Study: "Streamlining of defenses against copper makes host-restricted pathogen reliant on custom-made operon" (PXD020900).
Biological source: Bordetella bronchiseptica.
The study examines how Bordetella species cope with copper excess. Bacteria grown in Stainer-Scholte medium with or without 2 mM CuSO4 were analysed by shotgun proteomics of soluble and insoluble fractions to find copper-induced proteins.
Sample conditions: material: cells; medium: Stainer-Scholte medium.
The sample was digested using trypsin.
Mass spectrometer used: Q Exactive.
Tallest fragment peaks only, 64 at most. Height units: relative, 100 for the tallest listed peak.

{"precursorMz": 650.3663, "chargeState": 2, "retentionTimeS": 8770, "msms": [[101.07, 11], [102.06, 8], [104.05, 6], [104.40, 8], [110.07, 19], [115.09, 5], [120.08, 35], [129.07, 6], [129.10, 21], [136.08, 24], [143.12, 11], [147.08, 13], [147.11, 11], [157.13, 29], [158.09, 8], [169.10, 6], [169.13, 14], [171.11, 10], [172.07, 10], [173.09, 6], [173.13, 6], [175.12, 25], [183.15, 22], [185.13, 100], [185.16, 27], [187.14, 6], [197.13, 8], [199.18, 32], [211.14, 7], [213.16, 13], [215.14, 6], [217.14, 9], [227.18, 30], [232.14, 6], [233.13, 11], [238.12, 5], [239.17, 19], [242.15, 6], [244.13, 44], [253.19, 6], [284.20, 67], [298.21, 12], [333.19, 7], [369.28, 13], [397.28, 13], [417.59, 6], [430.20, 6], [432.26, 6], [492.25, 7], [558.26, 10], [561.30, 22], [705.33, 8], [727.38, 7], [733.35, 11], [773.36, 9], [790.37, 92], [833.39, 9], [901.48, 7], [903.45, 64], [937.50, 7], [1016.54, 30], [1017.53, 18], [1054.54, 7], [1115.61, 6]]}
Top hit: IAVILGGDEVASR (99%)
Modified residues: none; Elemental formula: C56H98N16O19; Theoretical neutral mass: 1298.7194 Da; Bond coverage: 9 of 12; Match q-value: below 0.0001; Protein match: Histidine--tRNA ligase (hisS, Q7WHN1); Protein positions: 383-395; Precursor neutral mass: 1298.718 Da; Order not shown by the fragments: I1-A2, G7-D8, A11-S12
Explained peaks: 102.06 [imm. E], 143.12 [internal AV-CO], 157.13 [a2+], 158.09 [y1-NH3+], 171.11 [internal AV], 175.12 [y1+], 185.13 [b2+], 185.16 [internal VI-CO], 199.18 [internal IL-CO], 213.16 [internal VI], 227.18 [internal IL], 284.20 [b3+], 333.19 [y3+], 369.28 [a4+], 397.28 [b4+], 432.26 [y4+], 561.30 [y5+], 733.35 [y7+], 790.37 [y8+], 903.45 [y9+], 1016.54 [y10+], 1115.61 [y11+]